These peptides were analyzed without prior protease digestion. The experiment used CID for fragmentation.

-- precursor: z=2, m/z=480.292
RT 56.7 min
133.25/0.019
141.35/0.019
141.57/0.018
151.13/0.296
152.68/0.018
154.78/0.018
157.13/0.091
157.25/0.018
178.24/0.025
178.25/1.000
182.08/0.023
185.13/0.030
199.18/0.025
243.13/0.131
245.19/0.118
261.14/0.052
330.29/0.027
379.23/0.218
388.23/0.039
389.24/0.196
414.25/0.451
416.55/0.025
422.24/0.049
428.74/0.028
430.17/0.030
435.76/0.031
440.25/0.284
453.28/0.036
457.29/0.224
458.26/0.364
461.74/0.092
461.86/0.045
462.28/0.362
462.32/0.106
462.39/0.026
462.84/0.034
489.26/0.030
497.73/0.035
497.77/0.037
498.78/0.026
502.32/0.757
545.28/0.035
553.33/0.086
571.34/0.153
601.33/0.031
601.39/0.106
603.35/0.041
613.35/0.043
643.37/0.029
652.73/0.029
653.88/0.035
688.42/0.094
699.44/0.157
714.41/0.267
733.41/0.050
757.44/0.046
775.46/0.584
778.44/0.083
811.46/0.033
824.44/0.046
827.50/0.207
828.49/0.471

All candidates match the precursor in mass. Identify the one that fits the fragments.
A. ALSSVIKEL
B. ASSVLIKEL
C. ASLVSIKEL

Answer: A

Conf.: confident
Marked peaks: a2 157.13, b2 185.13, y2-H2O 243.13, y2 261.14, y7-H2O 2+ 379.23, y7 2+ 388.23, y3 389.24, y8-H2O 2+ 435.76, b5-H2O 440.25, b5 458.26, y4 502.32, b6-H2O 553.33, b6 571.34, y5 601.39, y6 688.42, b7 699.44, y7-H2O 757.44, y7 775.46, b8 828.49